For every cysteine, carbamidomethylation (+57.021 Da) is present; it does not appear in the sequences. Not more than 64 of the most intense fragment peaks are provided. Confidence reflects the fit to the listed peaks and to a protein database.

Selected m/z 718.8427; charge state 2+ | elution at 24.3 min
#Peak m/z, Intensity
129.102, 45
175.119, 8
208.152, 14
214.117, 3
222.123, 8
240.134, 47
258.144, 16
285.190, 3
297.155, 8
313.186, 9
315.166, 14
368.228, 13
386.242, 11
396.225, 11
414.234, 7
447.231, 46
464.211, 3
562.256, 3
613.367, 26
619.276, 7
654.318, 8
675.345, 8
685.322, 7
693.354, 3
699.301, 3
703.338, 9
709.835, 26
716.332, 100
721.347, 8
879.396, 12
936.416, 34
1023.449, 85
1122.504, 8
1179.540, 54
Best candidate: EKGVSGYPGDGTNR 0.99
Elemental formula: C59H93N19O23 | Monoisotopic mass: 1435.6692 Da | Intensity explained: 80% | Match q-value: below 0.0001 | Protein: Oxidoreductase (RAM_04735, A0A9R0NRR9) | Organism: Amycolatopsis mediterranei | Measured neutral mass: 1435.671 Da | Order taken from the database: G11-N13
Fragment annotation:
- 175.12: y1
- 240.13: b2-18
- 258.14: b2
- 285.19: internal-KGV
- 297.16: b3-18
- 315.17: b3
- 386.24: a4
- 396.23: b4-18
- 414.23: b4
- 447.23: y4
- 562.26: y5
- 619.28: y6
- 654.32: y13(2+)
- 693.35: a7
- 699.30: y7-17
- 703.34: b7-18
- 709.84: prec-18(2+)
- 716.33: y7
- 721.35: b7
- 879.40: y8
- 936.42: y9
- 1023.45: y10
- 1122.50: y11
- 1179.54: y12

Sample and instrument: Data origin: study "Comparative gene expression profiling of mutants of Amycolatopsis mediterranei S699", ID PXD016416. The sample is from Amycolatopsis mediterranei S699. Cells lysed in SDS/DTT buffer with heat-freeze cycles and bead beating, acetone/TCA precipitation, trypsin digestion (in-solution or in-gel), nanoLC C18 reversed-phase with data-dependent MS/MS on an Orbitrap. Peptides were generated by digestion with trypsin. The experiment used Q Exactive as its mass spectrometer.